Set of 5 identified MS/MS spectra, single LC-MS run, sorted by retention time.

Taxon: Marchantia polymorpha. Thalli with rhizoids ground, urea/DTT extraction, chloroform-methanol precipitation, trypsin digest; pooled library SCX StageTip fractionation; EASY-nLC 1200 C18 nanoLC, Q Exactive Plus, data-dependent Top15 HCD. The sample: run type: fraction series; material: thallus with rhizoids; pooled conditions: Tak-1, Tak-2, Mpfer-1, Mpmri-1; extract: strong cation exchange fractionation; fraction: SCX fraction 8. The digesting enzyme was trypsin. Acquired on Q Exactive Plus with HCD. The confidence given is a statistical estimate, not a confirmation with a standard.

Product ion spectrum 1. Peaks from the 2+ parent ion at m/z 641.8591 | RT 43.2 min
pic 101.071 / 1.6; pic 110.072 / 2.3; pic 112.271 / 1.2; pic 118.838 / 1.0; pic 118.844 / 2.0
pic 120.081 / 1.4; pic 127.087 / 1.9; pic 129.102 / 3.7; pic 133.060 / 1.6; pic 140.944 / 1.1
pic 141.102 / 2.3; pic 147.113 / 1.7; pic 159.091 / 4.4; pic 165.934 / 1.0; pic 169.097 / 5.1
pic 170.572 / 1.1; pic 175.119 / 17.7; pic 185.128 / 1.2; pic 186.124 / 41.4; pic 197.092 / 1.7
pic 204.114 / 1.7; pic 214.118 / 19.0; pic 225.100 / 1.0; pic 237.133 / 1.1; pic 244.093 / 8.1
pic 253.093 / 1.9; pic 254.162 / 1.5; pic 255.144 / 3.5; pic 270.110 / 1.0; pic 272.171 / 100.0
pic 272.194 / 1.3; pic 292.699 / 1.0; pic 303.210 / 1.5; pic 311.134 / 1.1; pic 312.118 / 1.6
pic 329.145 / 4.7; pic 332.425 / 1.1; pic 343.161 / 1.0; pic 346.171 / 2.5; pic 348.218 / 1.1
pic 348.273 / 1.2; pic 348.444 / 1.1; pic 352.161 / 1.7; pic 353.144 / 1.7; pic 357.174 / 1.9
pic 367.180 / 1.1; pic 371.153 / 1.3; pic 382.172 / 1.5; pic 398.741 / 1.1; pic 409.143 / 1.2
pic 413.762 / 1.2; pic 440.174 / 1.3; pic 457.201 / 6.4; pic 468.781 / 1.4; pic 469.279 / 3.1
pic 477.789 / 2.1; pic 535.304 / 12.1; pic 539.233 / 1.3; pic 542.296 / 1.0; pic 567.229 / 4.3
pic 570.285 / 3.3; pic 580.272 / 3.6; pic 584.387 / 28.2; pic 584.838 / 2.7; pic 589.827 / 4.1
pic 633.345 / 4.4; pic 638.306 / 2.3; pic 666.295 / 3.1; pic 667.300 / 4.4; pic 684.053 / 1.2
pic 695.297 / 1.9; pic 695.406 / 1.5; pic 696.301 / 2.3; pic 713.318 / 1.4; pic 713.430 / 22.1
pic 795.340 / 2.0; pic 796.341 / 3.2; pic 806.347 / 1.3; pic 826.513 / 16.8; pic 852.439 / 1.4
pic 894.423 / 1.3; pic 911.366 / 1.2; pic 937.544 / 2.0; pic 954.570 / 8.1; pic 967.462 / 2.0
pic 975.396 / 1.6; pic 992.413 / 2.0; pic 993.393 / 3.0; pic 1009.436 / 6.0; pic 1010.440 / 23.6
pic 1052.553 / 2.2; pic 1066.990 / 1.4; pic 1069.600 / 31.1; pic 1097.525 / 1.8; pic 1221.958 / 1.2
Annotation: 175.119 (y1 +R), 303.210 (y2 +K), 584.387 (y5 +PAL), 292.699 (y5^2+), 713.430 (y6 +E), 826.513 (y7 +I), 413.762 (y7^2+), 954.570 (y8 +Q), 477.789 (y8^2+), 1069.600 (y9 +D), 535.304 (y9^2+), 584.838 (y10^2+ +V), 214.118 (b2 +NV), 329.145 (b3 +D), 457.201 (b4 +Q), 570.285 (b5 +I), 937.544 (y8-17), 468.781 (y8-18^2+), 469.279 (y8-17^2+), 197.092 (b2-17), 311.134 (b3-18), 312.118 (b3-17), 440.174 (b4-17), 186.124 (a2), 542.296 (a5), 633.345 (precursor-17^2+), 141.102 (internal PA-28), 169.097 (internal PA), 185.128 (internal AL), 244.093 (internal DQ), 343.161 (internal VDQ), 357.174 (internal DQI), 101.071 (Imm-Q)
Proposed peptide: NVDQIEPALKR
Confidence: secure
Precursor mass error: -0.4 ppm
Share of listed intensity explained: 52%
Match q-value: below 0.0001
Organism: Marchantia polymorpha
Stretches of unproven order: P7-L9
Likely co-fragmented peptide: WQDHVEVDPR, charge 2, m/z 640.80; its peaks: 272.171 (y2), 567.229 (b4), 666.295 (b5), 795.340 (b6), 1009.436 (b8)

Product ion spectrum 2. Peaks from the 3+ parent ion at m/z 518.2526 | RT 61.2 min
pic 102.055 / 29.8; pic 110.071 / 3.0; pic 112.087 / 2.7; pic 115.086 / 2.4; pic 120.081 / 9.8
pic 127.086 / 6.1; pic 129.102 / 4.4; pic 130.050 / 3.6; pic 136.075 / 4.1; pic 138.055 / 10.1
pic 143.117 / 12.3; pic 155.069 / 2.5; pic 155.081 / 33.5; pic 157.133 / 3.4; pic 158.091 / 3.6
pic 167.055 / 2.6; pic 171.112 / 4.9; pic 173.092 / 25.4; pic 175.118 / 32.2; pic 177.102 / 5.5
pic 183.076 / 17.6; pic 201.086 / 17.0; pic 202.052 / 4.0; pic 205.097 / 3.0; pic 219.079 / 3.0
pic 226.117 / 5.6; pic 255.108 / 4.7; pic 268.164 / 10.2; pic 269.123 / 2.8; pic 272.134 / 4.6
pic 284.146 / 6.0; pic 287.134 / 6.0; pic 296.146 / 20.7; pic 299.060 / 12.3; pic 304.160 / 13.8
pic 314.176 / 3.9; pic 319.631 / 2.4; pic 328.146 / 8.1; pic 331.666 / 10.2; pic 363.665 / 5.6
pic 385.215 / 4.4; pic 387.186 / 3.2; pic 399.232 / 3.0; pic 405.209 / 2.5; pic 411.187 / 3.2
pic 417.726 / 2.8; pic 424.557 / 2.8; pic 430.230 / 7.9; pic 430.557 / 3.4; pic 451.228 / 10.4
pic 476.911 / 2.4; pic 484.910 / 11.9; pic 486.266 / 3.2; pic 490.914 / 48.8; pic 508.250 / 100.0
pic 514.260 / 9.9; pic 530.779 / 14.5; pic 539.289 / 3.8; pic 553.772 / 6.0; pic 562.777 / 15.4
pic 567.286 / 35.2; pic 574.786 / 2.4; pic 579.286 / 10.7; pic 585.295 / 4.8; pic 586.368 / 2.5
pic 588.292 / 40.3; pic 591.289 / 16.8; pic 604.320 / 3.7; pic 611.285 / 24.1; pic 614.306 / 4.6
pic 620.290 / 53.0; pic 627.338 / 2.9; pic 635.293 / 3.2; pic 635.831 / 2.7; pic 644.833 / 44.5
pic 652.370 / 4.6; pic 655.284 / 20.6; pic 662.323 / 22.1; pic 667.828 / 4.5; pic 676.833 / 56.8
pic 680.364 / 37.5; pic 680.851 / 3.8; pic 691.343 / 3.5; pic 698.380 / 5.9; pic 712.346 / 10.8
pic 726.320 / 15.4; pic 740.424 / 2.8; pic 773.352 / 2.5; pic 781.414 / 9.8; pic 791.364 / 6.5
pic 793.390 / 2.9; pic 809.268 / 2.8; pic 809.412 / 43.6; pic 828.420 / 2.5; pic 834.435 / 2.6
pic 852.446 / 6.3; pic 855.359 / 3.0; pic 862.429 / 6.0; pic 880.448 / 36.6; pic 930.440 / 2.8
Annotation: 175.118 (y1 +R), 304.160 (y2 +E), 451.228 (y3 +F), 226.117 (y3^2+), 508.250 (y4 +G), 655.284 (y5 +M[Oxidation]), 328.146 (y5^2+), 726.320 (y6 +A), 363.665 (y6^2+), 855.359 (y7 +E), 562.777 (y9^2+ +RL), 620.290 (y10^2+ +D), 676.833 (y11^2+ +I), 712.346 (y12^2+ +A), 201.086 (b2 +EA), 585.295 (b5 +IDR), 698.380 (b6 +L), 158.091 (y1-17), 287.134 (y2-17), 591.289 (y5-64), 296.146 (y5-64^2+), 319.631 (y5-17^2+), 662.323 (y6-64), 331.666 (y6-64^2+), 791.364 (y7-64), 530.779 (y9-64^2+), 553.772 (y9-18^2+), 588.292 (y10-64^2+), 611.285 (y10-18^2+), 644.833 (y11-64^2+), 667.828 (y11-18^2+), 183.076 (b2-18), 411.187 (b4-18), 567.286 (b5-18), 284.146 (b5-18^2+), 680.364 (b6-18), 809.412 (b7-18), 405.209 (b7-18^2+), 880.448 (b8-18), 102.055 (a1), 173.092 (a2), 177.102 (internal GF-28), 205.097 (internal GF), 219.079 (internal AM[Oxidation]), 272.134 (internal DR), 385.215 (internal IDR), 399.232 (internal RLE), 514.260 (internal DRLE), 112.087 (Imm-R-17), 120.081 (Imm-F)
Proposed peptide: EAIDRLEAM[Oxidation]GFER
Confidence: secure
Precursor mass error: +0.5 ppm
Share of listed intensity explained: 74%
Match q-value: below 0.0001
Stretches of unproven order: none

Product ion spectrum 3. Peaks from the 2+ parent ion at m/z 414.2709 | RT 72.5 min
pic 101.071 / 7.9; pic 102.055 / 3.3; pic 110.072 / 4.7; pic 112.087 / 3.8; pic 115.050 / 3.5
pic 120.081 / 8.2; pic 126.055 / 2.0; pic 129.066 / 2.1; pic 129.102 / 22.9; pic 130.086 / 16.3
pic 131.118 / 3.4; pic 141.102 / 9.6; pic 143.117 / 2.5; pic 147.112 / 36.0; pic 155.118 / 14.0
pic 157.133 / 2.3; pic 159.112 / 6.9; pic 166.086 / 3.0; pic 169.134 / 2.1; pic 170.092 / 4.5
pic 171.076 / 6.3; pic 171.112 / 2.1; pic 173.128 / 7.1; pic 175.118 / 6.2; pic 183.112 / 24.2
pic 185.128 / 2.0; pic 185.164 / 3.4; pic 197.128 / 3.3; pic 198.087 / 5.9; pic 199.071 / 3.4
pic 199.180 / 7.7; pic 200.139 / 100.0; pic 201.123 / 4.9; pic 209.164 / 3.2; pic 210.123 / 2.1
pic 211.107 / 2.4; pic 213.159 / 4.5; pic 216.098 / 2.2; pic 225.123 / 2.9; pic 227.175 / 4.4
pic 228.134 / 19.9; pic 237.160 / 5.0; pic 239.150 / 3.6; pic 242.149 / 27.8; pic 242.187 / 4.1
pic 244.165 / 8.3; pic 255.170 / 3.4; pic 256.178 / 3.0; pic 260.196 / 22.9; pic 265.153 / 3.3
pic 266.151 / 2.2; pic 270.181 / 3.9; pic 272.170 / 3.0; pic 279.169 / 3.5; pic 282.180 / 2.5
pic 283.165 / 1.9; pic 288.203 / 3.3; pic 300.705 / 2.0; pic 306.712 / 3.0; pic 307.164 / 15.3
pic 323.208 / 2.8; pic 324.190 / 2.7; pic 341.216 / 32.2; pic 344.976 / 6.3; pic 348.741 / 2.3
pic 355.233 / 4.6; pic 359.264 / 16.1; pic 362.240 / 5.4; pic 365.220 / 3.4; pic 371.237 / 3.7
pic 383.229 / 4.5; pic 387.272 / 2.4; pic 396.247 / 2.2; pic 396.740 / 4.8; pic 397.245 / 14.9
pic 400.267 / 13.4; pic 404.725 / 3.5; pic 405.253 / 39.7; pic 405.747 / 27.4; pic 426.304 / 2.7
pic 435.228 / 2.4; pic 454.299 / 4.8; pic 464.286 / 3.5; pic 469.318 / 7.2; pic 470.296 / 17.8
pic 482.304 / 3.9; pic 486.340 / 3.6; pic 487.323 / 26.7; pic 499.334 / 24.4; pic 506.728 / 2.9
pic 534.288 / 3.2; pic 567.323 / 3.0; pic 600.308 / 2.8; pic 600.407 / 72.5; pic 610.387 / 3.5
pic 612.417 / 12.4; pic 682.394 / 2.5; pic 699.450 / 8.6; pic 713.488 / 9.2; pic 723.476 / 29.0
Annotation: 147.112 (y1 +K), 260.196 (y2 +L), 359.264 (y3 +V), 487.323 (y4 +Q), 244.165 (y4^2+), 600.407 (y5 +L), 300.705 (y5^2+), 713.488 (y6 +L), 228.134 (b2 +NL), 341.216 (b3 +L), 129.102 (y1-18), 130.086 (y1-17), 242.187 (y2-18), 470.296 (y4-17), 210.123 (b2-18), 211.107 (b2-17), 323.208 (b3-18), 324.190 (b3-17), 200.139 (a2), 185.164 (internal VL-28), 199.180 (internal LL-28), 213.159 (internal VL), 227.175 (internal LL), 242.149 (internal LQ), 355.233 (internal LLQ), 454.299 (internal LLQV), 101.071 (Imm-Q)
Proposed peptide: NLLQVLK
Confidence: secure
Precursor mass error: -0.5 ppm
Share of listed intensity explained: 51%
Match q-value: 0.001
Stretches of unproven order: none

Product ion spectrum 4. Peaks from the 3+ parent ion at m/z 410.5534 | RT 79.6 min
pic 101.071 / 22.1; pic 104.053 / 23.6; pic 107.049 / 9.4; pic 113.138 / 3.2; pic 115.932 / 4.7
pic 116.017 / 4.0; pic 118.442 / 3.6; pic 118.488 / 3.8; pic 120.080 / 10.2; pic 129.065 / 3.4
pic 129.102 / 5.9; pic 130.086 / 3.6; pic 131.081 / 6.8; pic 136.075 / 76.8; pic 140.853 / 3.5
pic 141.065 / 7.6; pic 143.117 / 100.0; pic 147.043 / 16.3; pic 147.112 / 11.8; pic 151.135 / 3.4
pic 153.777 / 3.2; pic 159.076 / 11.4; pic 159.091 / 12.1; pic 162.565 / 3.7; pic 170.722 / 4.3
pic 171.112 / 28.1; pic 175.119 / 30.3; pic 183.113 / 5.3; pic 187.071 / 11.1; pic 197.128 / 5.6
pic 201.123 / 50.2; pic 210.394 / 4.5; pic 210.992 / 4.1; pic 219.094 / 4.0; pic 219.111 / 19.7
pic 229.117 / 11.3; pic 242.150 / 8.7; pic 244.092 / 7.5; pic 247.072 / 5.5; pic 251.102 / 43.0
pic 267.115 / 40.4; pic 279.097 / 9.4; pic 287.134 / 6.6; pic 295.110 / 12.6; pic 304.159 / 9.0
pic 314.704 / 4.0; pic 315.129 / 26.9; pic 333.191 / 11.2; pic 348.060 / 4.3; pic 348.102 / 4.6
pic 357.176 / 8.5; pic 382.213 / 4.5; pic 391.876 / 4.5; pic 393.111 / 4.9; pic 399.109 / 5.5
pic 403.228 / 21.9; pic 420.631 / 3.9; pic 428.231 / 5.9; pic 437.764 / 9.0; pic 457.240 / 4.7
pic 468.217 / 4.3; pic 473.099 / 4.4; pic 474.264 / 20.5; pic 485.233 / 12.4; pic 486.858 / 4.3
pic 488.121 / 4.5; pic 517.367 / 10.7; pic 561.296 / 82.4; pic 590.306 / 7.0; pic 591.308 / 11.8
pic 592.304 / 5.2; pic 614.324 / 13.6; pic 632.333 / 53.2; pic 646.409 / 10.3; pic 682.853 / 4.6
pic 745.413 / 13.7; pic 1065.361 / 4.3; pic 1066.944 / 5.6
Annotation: 175.119 (y1 +R), 304.159 (y2 +E), 403.228 (y3 +V), 474.264 (y4 +A), 561.296 (y5 +S), 632.333 (y6 +A), 745.413 (y7 +I), 171.112 (b2 +GI), 242.150 (b3 +A), 357.176 (b4 +D), 485.233 (b5 +Q), 287.134 (y2-17), 457.240 (y4-17), 614.324 (y6-18), 428.231 (y8-18^2+), 143.117 (a2), 315.129 (internal ADQ), 101.071 (Imm-Q)
Proposed peptide: GIADQIASAVER
Confidence: secure
Precursor mass error: -2.3 ppm
Share of listed intensity explained: 44%
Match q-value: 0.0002
Organism: Marchantia polymorpha
Stretches of unproven order: G1-I2

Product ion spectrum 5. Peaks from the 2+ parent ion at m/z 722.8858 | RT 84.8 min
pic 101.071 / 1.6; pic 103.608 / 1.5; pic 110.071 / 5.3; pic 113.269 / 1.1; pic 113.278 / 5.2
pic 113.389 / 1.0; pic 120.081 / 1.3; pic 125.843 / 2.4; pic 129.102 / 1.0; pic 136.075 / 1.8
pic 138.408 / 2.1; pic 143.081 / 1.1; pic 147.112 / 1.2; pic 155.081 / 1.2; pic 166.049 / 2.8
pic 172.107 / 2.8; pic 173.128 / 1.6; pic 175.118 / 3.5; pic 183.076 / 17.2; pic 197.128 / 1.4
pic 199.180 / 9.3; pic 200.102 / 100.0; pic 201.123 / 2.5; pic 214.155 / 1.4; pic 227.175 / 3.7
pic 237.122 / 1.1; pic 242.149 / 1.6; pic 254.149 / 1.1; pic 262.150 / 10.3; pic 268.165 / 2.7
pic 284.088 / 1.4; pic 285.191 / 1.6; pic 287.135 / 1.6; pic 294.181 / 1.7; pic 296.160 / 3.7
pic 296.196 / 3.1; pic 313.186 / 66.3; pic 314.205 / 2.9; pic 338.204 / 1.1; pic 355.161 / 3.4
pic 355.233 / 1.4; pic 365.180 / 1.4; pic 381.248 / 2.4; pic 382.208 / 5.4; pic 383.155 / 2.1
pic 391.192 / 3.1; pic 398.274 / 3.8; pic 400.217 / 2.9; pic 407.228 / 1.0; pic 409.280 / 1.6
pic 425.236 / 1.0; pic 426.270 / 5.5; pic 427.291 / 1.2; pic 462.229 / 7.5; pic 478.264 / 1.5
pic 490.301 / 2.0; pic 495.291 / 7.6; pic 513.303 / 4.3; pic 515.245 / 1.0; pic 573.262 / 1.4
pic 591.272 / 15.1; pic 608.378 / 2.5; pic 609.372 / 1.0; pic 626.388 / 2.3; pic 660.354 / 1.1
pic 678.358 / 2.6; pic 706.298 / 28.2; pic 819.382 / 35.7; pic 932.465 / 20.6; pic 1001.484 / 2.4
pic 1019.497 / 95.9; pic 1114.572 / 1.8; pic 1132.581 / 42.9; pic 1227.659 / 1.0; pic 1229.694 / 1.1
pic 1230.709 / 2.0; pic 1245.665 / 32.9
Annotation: 175.118 (y1 +R), 262.150 (y2 +S), 391.192 (y3 +E), 462.229 (y4 +A), 591.272 (y5 +E), 706.298 (y6 +D), 819.382 (y7 +L), 932.465 (y8 +L), 1019.497 (y9 +S), 1132.581 (y10 +I), 1245.665 (y11 +L), 200.102 (b2 +AQ), 313.186 (b3 +L), 426.270 (b4 +I), 513.303 (b5 +S), 626.388 (b6 +L), 573.262 (y5-18), 1001.484 (y9-18), 1114.572 (y10-18), 1227.659 (y11-18), 678.358 (y12-18^2+), 183.076 (b2-17), 296.160 (b3-17), 495.291 (b5-18), 608.378 (b6-18), 172.107 (a2), 285.191 (a3), 398.274 (a4), 173.128 (internal IS-28), 199.180 (internal LI-28), 201.123 (internal IS), 214.155 (internal QL-28), 227.175 (internal LI), 242.149 (internal QL), 296.196 (internal LIS-18), 314.205 (internal LIS), 355.233 (internal QLI), 427.291 (internal LISL), 101.071 (Imm-Q)
Proposed peptide: AQLISLLDEAESR
Confidence: secure
Precursor mass error: +0.1 ppm
Share of listed intensity explained: 88%
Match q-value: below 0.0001
Stretches of unproven order: A1-Q2